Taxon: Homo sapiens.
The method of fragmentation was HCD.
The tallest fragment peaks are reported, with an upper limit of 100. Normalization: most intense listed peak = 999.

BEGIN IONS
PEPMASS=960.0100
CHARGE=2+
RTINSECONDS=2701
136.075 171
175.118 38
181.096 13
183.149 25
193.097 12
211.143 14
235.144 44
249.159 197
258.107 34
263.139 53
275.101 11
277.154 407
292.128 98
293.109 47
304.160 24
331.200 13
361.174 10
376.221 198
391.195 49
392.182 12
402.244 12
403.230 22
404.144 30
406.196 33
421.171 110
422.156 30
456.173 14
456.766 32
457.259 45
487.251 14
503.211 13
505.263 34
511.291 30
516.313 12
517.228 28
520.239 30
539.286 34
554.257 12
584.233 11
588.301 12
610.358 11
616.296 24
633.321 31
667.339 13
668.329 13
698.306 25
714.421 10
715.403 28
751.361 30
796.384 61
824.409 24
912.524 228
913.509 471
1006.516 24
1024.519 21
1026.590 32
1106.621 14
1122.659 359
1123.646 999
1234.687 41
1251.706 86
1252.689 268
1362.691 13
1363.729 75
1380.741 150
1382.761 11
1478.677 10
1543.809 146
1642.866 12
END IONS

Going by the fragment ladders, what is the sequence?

A neutral mass of 1918.005 Da follows from the precursor at m/z 960.0100 with charge 2+.

The y series goes from the C-terminus, and its starting value is water plus a proton (19.018):
y1 175.118: +156.100 = R
y2 304.160: +129.042 = maybe E
y3 403.230: +99.070 = V
y4 516.313: +113.083 = L/I
y6 715.403: +199.090 = a mass that would fit A + Q
y8 913.509: +198.106 = a mass that would fit P + T
y9 1026.590: +113.081 = L/I
y10 1123.646: +97.056 = P
y11 1252.689: +129.043 = E
y12 1380.741: +128.052 = Q
y13 1543.809: +163.068 = Y
y14 1642.866: +99.057 = V
Spacing between the final y ion and MH+: 276.15 = a mass that would fit L/I + Y

b series | from N-terminus | start H+ (1.007):
b2 277.154: +276.147 = a mass that would fit L/I + Y
b3 376.221: +99.067 = V
b4 539.286: +163.065 = Y
b5 667.339: +128.053 = Q
b6 796.384: +129.045 = E
b8 1006.516: +210.132 = a mass that would fit L/I + P

Reading, N- to C-terminus: {276.147}VYQEPL{198.106}{199.090}LV{129.042}R (unresolved stretches are given as masses). Each L may be isoleucine.

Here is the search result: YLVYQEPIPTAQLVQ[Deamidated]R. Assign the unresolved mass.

YL weighs 276.147, for the gap of 276.147.
PT weighs 198.100, for the gap of 198.106.
AQ weighs 199.096, for the gap of 199.090.
Q[Deamidated] weighs 129.043, for the gap of 129.042.
Whole peptide: calculated 1918.020 Da, measured 1918.005.

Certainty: 0.90
Annotated peaks: 1123.65 [y10], 913.51 [y8], 277.15 [b2], 1252.69 [y11], 376.22 [b3], 249.16 [a2], 136.08 [Imm-Y], 1380.74 [y12], 1543.81 [y13], 421.17 [internal YQE], 292.13 [internal YQ], 1363.73 [y12-NH3], 796.38 [b6], 263.14 [internal VY], 391.20 [internal VYQ], 457.26 [y8++], 235.14 [internal VY-CO], 1234.69 [y11-H2O], 175.12 [y1], 258.11 [internal QE], 539.29 [b4], 1026.59 [y9], 511.29 [a4], 520.24 [internal VYQE], 715.40 [y6], 183.15 [internal PI-CO], 1006.52 [b8], 304.16 [y2], 403.23 [y3], 211.14 [internal PI], 1106.62 [y10-NH3], 667.34 [b5], 1642.87 [y14], 516.31 [y4]